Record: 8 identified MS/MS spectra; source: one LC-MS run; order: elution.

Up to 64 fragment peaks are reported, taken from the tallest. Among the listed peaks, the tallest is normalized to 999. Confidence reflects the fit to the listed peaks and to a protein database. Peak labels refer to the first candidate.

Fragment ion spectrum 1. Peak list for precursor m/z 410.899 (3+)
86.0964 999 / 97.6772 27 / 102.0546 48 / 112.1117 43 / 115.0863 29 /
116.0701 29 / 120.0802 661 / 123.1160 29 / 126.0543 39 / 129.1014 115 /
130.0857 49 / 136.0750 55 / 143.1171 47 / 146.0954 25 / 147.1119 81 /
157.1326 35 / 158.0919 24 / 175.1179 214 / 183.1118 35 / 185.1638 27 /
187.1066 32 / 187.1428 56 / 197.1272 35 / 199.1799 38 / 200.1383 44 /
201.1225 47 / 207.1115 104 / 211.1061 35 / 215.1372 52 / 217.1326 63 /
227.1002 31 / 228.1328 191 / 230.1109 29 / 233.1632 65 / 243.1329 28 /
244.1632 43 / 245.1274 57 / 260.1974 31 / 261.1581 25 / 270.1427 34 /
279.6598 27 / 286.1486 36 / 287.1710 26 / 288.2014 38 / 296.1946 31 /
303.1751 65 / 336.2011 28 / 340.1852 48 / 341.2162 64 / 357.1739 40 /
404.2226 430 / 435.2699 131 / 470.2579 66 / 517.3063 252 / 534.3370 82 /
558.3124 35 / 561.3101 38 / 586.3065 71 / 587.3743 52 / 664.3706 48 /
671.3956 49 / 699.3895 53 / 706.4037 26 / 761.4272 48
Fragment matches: y1 +R 175.1179 | y2 +Q 303.1751 | y3 +T 404.2226 | y4 +I 517.3063 | y5 +F 664.3706 | y6 +P 761.4272 | b2 +IN 228.1328 | b3 +L 341.2162 | b4 +E 470.2579 | y1-NH3 158.0919 | y2-NH3 286.1486 | b2-NH3 211.1061 | a2 200.1383 | int IT-CO 187.1428 | int IT-H2O 197.1272 | int IT 215.1372 | int PF-CO 217.1326 | int EP 227.1002 | int TQ 230.1109 | int FI-CO 233.1632 | int LE 243.1329 | int PF 245.1274 | int FI 261.1581 | int LEP 340.1852 | int NLE 357.1739 | L/I immonium 86.0964 | E immonium 102.0546 | F immonium 120.0802
Best hit: INLEPFITQR
Confidence: confident, 99%
Mods: none
Observed mass: 1229.675 Da
Likely also present: ANRPFLVFIR/3 at m/z 411.58, with y2 288.2014 | y3 435.2699 | y4 534.3370 | b5 586.3065 | b6 699.3895

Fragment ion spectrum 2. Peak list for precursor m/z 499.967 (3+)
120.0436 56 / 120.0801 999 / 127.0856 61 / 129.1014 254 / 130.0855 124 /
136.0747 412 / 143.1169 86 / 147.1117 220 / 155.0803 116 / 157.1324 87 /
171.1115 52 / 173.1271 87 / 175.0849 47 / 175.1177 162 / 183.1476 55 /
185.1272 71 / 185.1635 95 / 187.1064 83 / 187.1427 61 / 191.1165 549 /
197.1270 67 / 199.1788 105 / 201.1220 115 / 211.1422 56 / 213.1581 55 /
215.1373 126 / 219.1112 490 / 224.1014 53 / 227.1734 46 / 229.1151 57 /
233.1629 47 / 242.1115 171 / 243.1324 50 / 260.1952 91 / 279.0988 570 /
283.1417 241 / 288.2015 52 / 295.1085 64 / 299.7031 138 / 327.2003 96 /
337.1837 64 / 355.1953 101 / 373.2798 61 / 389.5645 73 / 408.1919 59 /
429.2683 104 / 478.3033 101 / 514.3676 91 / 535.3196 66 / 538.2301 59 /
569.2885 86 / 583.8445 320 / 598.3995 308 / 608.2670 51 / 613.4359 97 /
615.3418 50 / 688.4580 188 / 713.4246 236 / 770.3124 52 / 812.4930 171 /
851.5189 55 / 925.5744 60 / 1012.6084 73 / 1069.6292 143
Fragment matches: y1 +K 147.1117 | y5 598.3995 | y5++ 299.7031 | y6 +D 713.4246 | y7 +V 812.4930 | y8 +L 925.5744 | y9 +S 1012.6084 | y10 +G 1069.6292 | y10++ 535.3196 | y11++ +P 583.8445 | y11+++ 389.5645 | b2 +AF 219.1112 | y1-H2O 129.1014 | y1-NH3 130.0855 | a2 191.1165 | int PG-CO 127.0856 | int PG 155.0803 | int SL-CO 173.1271 | int LP-CO 183.1476 | int LV-CO 185.1635 | int PV 197.1270 | int SL 201.1220 | int LP 211.1422 | int LV 213.1581 | int PGS-H2O 224.1014 | int PGS 242.1115 | int LPGS 355.1953 | int PGSLVD 569.2885 | F immonium 120.0801
Best hit: AFLPGSLVDVRPVK
Confidence: fairly confident, 90%
Mods: none
Observed mass: 1496.879 Da

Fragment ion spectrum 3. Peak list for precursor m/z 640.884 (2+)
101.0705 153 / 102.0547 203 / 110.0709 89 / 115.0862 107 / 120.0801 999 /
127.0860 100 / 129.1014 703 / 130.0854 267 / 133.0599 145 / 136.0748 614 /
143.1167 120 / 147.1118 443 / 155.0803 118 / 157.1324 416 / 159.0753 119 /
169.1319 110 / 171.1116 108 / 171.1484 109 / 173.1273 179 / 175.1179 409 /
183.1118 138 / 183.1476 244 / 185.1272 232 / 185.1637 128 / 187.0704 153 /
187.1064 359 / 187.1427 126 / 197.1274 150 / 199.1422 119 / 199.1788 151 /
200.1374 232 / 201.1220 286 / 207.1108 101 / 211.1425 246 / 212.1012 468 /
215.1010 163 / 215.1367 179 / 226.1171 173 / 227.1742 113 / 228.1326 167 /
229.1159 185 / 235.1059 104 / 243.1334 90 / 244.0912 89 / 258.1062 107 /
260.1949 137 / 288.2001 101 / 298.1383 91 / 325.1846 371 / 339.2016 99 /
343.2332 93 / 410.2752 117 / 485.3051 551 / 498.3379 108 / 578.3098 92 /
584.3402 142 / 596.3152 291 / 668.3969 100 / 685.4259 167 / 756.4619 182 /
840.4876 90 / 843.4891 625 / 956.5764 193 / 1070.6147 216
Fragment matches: y1 +K 147.1118 | y2 +L 260.1949 | y4 +PQ 485.3051 | y6 +SL 685.4259 | y7 +A 756.4619 | y8 +S 843.4891 | y9 +I 956.5764 | y10 +N 1070.6147 | y11++ +P 584.3402 | b2 +LP 211.1425 | b3 +N 325.1846 | y1-H2O 129.1014 | y1-NH3 130.0854 | y6-NH3 668.3969 | a2 183.1476 | int LPQ 339.2016 | Q immonium 101.0705
Best hit: LPNISASLPQLK
Confidence: confident, 99%
Mods: none
Observed mass: 1279.753 Da

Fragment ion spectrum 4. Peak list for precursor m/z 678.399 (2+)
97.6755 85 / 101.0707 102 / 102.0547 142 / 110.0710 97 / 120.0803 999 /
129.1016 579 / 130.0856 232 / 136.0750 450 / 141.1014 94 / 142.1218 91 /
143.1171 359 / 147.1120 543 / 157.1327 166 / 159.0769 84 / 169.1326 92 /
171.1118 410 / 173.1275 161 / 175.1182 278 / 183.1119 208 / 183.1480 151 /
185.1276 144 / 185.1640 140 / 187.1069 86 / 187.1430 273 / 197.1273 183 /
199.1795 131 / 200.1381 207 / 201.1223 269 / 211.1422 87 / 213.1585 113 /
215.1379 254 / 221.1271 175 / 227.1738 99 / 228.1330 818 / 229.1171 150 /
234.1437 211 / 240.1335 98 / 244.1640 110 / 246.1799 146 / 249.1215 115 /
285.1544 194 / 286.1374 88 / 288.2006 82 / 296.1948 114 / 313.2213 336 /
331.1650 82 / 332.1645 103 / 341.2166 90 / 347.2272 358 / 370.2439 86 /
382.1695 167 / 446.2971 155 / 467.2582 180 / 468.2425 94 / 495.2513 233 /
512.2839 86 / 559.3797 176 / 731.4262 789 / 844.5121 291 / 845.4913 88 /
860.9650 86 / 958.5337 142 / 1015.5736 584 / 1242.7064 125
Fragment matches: y1 +K 147.1120 | y2 +V 246.1799 | y3 +T 347.2272 | y4 +V 446.2971 | y5 +I 559.3797 | y7 +GD 731.4262 | y8 +L 844.5121 | y10 +GN 1015.5736 | y13 +GGL 1242.7064 | b2 +IG 171.1118 | b3 +G 228.1330 | b4 +L 341.2166 | b6 +GN 512.2839 | y1-H2O 129.1016 | y1-NH3 130.0856 | b6-NH3 495.2513 | a2 143.1171 | a3 200.1381 | a4 313.2213 | int VT-CO 173.1275 | int VT-H2O 183.1119 | int IV-CO 185.1640 | int VT 201.1223 | int IV 213.1585 | int DI 229.1171 | int LGN 285.1544 | int LGD 286.1374
Best hit: IGGLGNLGDIVTVK
Confidence: confident, 99%
Mods: none
Observed mass: 1354.783 Da

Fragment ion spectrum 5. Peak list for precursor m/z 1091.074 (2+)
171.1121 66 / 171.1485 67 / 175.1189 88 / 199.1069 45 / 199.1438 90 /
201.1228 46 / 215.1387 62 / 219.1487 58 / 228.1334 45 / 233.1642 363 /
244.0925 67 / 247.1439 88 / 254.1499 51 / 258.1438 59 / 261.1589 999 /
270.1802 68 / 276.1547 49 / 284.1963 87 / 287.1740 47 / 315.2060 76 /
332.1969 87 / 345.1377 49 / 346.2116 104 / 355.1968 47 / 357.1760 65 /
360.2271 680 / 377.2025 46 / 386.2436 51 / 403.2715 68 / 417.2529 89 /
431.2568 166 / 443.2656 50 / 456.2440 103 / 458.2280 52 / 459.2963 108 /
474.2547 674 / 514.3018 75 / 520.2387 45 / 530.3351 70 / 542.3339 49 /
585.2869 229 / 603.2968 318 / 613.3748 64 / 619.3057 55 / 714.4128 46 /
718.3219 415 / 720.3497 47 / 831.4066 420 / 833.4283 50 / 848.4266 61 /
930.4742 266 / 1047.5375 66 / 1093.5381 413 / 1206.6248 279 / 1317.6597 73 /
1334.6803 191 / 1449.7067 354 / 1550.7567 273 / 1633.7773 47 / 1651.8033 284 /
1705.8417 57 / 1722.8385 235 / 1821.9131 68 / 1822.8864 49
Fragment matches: y2 +EK 276.1547 | y3 +T 377.2025 | y4 +P 474.2547 | y5 +E 603.2968 | y6 +D 718.3219 | y7 +I 831.4066 | y8 +V 930.4742 | y9 +Y 1093.5381 | y10 +I 1206.6248 | y11 +Q 1334.6803 | y12 +D 1449.7067 | y13 +T 1550.7567 | y14 +T 1651.8033 | y15 +A 1722.8385 | y16 +V 1821.9131 | b2 +LF 261.1589 | b3 +V 360.2271 | b4 +V 459.2963 | b5 +A 530.3351 | y2-H2O 258.1438 | y4-H2O 456.2440 | y5-H2O 585.2869 | y11-NH3 1317.6597 | y14-H2O 1633.7773 | b6-H2O 613.3748 | b7-H2O 714.4128 | a2 233.1642 | int VA 171.1121 | int VV-CO 171.1485 | int PT 199.1069 | int VV 199.1438 | int FV-CO 219.1487 | int DQ 244.0925 | int FV 247.1439 | int VVA 270.1802 | int TDQ 345.1377 | int FVV 346.2116 | int DQI 357.1760 | int DQIY 520.2387
Best hit: LFVVATTDQIYVIDEPTEK
Confidence: confident, 99%
Mods: none
Observed mass: 2180.133 Da

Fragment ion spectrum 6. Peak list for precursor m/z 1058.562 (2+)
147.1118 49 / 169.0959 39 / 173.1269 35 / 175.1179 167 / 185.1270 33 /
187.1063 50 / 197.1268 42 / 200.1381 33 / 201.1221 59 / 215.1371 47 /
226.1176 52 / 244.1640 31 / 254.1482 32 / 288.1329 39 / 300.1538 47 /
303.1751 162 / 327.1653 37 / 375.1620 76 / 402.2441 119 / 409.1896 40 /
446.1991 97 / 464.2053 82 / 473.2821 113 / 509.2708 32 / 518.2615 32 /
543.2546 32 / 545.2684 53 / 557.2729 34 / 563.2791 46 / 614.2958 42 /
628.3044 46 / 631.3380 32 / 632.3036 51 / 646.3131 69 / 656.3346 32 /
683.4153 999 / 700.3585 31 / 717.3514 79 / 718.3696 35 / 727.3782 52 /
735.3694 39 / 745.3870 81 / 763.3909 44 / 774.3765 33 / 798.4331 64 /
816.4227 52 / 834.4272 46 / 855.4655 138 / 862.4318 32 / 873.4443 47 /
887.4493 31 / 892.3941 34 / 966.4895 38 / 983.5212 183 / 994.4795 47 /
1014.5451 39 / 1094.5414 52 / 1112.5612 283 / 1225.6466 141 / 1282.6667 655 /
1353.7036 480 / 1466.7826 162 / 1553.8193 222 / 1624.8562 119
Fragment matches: y1 +R 175.1179 | y2 +Q 303.1751 | y3 +V 402.2441 | y4 +A 473.2821 | y6 +PL 683.4153 | y8 +GD 855.4655 | y9 +Q 983.5212 | y10 +E 1112.5612 | y11 +L 1225.6466 | y12 +G 1282.6667 | y13 +A 1353.7036 | y14 +L 1466.7826 | y15 +S 1553.8193 | y16 +A 1624.8562 | b2 +VS 187.1063 | b6 563.2791 | b8 +SL 763.3909 | b9 +A 834.4272 | y9-NH3 966.4895 | b2-H2O 169.0959 | b3-H2O 226.1176 | b4-H2O 327.1653 | b6-H2O 545.2684 | b7-H2O 632.3036 | b8-H2O 745.3870 | b9-H2O 816.4227 | b10-H2O 873.4443 | int SL-CO 173.1269 | int LA 185.1270 | int SL 201.1221 | int GLE 300.1538
Best hit: VSGTFASLAGLEQGDPLAVQR
Confidence: fairly confident, 90%
Mods: none
Observed mass: 2115.109 Da

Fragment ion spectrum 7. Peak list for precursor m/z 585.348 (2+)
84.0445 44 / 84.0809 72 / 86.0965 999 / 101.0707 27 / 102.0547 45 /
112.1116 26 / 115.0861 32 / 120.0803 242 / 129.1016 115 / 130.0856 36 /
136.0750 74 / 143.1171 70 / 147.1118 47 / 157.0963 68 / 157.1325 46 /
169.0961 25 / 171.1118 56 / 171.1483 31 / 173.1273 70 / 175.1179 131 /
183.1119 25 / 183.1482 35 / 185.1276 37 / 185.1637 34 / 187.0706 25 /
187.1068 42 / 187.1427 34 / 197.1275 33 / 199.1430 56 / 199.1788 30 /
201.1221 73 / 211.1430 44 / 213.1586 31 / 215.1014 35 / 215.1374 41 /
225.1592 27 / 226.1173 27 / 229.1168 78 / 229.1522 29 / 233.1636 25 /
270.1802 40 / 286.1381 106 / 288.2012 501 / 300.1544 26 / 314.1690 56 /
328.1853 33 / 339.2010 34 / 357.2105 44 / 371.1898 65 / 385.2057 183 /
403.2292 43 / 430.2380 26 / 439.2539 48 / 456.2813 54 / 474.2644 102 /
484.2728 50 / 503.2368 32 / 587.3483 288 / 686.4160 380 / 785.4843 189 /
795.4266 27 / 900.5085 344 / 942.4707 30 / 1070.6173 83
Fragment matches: y1 +R 175.1179 | y2 +L 288.2012 | y3 +D 403.2292 | y4 +A 474.2644 | y5 +L 587.3483 | y6 +V 686.4160 | y7 +V 785.4843 | y8 +D 900.5085 | y10 +GI 1070.6173 | b2 +VG 157.0963 | b3 +I 270.1802 | b4 +D 385.2057 | b5 +V 484.2728 | a2 129.1016 | a4 357.2105 | a5 456.2813 | int GI-CO 143.1171 | int LA-CO 157.1325 | int GI 171.1118 | int VV-CO 171.1483 | int LA 185.1276 | int VL-CO 185.1637 | int AD 187.0706 | int DV-CO 187.1068 | int VV 199.1430 | int ID-CO 201.1221 | int VL 213.1586 | int DV 215.1014 | int ID 229.1168 | int GID 286.1381 | int LAD 300.1544 | int DVV 314.1690 | int IDV 328.1853 | L/I immonium 86.0965
Best hit: VGIDVVLADLR
Confidence: confident, 99%
Mods: none
Observed mass: 1168.681 Da

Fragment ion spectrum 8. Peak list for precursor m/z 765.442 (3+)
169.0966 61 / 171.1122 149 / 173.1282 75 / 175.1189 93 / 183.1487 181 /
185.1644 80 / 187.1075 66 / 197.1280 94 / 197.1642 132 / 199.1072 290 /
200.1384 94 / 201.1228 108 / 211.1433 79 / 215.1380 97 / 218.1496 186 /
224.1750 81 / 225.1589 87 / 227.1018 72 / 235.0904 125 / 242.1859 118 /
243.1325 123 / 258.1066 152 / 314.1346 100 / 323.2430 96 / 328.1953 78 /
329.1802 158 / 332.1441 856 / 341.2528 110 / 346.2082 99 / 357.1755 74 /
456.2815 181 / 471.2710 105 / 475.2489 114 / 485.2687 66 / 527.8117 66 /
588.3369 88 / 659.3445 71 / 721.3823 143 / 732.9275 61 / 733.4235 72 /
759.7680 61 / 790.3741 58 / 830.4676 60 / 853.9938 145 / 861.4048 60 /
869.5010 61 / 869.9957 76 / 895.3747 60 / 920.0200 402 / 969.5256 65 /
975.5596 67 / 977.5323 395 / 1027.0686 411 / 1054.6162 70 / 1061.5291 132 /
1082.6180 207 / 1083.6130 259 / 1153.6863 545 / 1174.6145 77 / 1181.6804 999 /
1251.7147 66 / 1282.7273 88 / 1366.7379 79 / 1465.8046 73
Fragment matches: y2 +AK 218.1496 | y3 +Q 346.2082 | y4 +E 475.2489 | y5 +I 588.3369 | y7 +IE 830.4676 | y11 1282.7273 | y14++ +WLR 869.5010 | y15++ +T 920.0200 | y16++ +D 977.5323 | y17++ +V 1027.0686 | y18++ +L 1083.6130 | b2 +KL 242.1859 | b3 +V 341.2528 | b4 +D 456.2815 | b12++ 732.9275 | b14++ +IE 853.9938 | y2-H2O 200.1384 | y2-NH3 201.1228 | y3-H2O 328.1953 | y3-NH3 329.1802 | b2-H2O 224.1750 | b2-NH3 225.1589 | b3-H2O 323.2430 | prec-NH3+++ 759.7680 | b12++ isotope 733.4235 | y14++ isotope 869.9957
Best hit: KLVDTWLRPLLEIEIEQAK
Confidence: confident, 99%
Mods: none
Observed mass: 2293.304 Da

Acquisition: Digestion was done with trypsin. Run on Q Exactive Plus, fragmented with HCD.